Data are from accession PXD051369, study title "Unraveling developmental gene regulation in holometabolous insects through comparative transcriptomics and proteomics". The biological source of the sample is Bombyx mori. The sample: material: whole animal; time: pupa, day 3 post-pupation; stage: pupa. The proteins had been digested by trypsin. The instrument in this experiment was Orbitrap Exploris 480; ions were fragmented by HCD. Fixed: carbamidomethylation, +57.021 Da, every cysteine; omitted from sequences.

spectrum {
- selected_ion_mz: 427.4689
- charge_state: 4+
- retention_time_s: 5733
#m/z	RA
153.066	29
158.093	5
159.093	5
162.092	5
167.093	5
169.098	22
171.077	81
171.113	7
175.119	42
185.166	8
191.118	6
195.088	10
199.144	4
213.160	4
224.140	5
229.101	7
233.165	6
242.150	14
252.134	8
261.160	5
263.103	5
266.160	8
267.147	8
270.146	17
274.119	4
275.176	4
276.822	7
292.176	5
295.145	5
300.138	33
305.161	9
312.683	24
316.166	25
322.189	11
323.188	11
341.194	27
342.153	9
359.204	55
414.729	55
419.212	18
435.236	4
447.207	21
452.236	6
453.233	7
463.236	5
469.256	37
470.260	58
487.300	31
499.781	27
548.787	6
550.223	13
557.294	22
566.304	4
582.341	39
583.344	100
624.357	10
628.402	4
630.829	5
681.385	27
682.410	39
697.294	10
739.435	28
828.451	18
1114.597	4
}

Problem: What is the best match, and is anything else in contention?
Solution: MPAFFN(+0.98)GIFGHKPSR
Match confidence: near certain

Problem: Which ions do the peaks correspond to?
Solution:
414.73: y7²⁺
359.20: y3
175.12: y1
300.14: b3
487.30: y4
499.78: y9²⁺
341.19: y6²⁺
681.39: y6
316.17: internal-PAF
312.68: y5²⁺
557.29: y10²⁺
447.21: b4
419.21: a4
828.45: y7
624.36: y5
229.10: b2
276.82: y7³⁺
158.09: y1-NH3
463.24: internal-PAFF
630.83: y11²⁺

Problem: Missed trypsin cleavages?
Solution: No missed cleavages.

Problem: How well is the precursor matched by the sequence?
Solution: Expected m/z 427.4672; deviation +3.9 ppm.

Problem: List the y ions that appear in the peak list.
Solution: y1, y3, y4, y5, y6, y7, y9, y10 and y11.

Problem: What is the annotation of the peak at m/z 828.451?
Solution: m/z 828.451: y7, the last 7 residues (FGHKPSR), charge 1+.